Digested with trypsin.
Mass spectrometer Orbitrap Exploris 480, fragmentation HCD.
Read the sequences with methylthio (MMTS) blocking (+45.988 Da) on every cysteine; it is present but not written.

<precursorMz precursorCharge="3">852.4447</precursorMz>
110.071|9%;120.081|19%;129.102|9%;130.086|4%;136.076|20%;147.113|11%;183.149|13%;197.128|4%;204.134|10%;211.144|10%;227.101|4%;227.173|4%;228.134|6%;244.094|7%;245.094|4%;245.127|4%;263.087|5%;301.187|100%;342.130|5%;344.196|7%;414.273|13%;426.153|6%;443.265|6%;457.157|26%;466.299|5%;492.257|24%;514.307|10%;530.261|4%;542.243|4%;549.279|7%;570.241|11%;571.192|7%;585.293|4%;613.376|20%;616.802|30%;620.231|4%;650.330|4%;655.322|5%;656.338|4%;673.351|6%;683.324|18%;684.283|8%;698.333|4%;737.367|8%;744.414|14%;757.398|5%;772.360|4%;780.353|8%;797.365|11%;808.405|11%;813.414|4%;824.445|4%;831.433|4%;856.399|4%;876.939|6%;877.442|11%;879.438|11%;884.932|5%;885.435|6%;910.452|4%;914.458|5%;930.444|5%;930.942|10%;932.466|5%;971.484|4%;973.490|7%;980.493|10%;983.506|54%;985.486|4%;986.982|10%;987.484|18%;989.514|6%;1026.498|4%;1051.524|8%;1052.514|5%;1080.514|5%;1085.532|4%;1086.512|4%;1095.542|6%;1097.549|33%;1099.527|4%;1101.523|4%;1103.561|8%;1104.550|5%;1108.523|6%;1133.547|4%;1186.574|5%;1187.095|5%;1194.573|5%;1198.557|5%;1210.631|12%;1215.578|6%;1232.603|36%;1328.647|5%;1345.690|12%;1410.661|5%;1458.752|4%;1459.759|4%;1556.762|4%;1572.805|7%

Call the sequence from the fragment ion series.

From precursor m/z 852.4447 and charge 3+, the neutral mass comes to 2554.312 Da.

The y-ion series, read from the C-terminus, with a start of 19.018 (water plus a proton):
y1 147.113: +128.095 = K
y2 204.134: +57.021 = G
y3 301.187: +97.053 = P
y4 414.273: +113.086 = L/I
y? 757.398: +343.125 = a gap that this step does not resolve
y? 983.506: +226.108 = a gap, perhaps E + P
y? 1097.549: +114.043 = N
y? 1210.631: +113.082 = L/I
From: last y ion; to: whole peptide (MH+); difference: 1344.69 = a gap that this step does not resolve

Start at 1.007 (a proton) and follow the b series from the N-terminus:
b2 245.127: +244.120 = a gap, perhaps F + P, or L/I + M
b3 344.196: +99.069 = V
b4 443.265: +99.069 = V
b5 514.307: +71.042 = A
b6 613.376: +99.069 = V
b7 744.414: +131.038 = M
b8 831.433: +87.019 = S
b10 989.514: +158.081 = a gap, perhaps A + S, or G + T
b11 1103.561: +114.047 = N
b12 1232.603: +129.042 = E
b13 1345.690: +113.087 = L/I
b15 1572.805: +227.115 = a gap, perhaps L/I + N, or Q + V

So far the sequence reads <gap 244.120>VVAVMS<gap 158.081>NELLN<gap 226.108><gap 343.125>LPGK, with masses in place of the unread parts. Leu and Ile weigh the same, so both are written L.

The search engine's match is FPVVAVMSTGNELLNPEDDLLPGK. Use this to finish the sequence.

The gap of 244.120 is FP, calculated 244.121.
The gap of 158.081 is TG, calculated 158.069.
The gap of 226.108 is PE, calculated 226.095.
The gap of 343.125 is DDL, calculated 343.138.
Calculated mass 2554.299 Da; observed 2554.312 Da.

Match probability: 95%
Peak labels: 120.081 is imm F, 129.102 is y1-18, 130.086 is y1-17, 147.113 is y1, 183.149 is int. LP-28, 197.128 is int. PV, 204.134 is y2, 211.144 is int. LP, 227.101 is int. PE, 228.134 is int. LN, 244.094 is int. NE, 245.127 is b2, 301.187 is y3, 342.130 is int. PED, 344.196 is b3, 414.273 is y4, 443.265 is b4, 457.157 is int. PEDD, 466.299 is int. PVVAV, 492.257 is y9^2, 514.307 is b5, 549.279 is y10^2, 570.241 is int. PEDDL, 613.376 is b6, 683.324 is int. PEDDLL, 744.414 is b7, 757.398 is y7, 831.433 is b8, 983.506 is y9, 989.514 is b10, 1080.514 is y10-17, 1085.532 is b11-18, 1097.549 is y10, 1103.561 is b11, 1210.631 is y11, 1215.578 is b12-17, 1232.603 is b12, 1328.647 is b13-17, 1345.690 is b13, 1458.752 is b14, 1459.759 is b14+i, 1572.805 is b15